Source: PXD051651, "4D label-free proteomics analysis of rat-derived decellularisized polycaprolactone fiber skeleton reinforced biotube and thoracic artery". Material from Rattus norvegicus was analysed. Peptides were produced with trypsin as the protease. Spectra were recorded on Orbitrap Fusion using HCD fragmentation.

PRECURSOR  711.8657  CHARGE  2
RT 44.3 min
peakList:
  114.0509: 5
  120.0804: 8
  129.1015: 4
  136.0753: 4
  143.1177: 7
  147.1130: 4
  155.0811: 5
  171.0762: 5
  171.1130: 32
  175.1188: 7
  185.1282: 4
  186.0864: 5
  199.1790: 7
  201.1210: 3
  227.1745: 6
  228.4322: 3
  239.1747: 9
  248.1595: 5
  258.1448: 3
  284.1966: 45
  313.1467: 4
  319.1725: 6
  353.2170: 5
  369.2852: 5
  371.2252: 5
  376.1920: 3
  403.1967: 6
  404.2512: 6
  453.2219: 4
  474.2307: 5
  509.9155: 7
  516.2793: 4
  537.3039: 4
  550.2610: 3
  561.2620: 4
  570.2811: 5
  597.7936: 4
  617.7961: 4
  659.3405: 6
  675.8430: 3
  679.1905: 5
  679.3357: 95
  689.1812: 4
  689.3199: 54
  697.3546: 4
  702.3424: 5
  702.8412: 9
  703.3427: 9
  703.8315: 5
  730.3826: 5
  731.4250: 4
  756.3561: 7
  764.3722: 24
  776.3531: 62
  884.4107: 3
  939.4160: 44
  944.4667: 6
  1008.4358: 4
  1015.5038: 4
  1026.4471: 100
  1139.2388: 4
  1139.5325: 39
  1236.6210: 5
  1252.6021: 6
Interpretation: VALLSYSPSENSR
Probability correct: 0.99
Alternative assignments: n/a
Modifications: none
Calculated monoisotopic mass: 1421.7151 Da
Error: +1.3 ppm
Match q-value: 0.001
Protein match: Collagen alpha-5(VI) chain (Col6a5, A0A0G2JTX7)
Organism: Rattus norvegicus
Neutral mass: 1421.717 Da
Fragment ions:
175.1188 → y1
376.1920 → y3
689.3199 → y6
776.3531 → y7
939.4160 → y8
1026.4471 → y9
1139.5325 → y10
171.1130 → b2
284.1966 → b3
1008.4358 → y9-H2O
561.2620 → y10-H2O^2+
143.1177 → a2
185.1282 → internal AL
199.1790 → internal LL-CO
201.1210 → internal LS
227.1745 → internal LL
136.0753 → Y immonium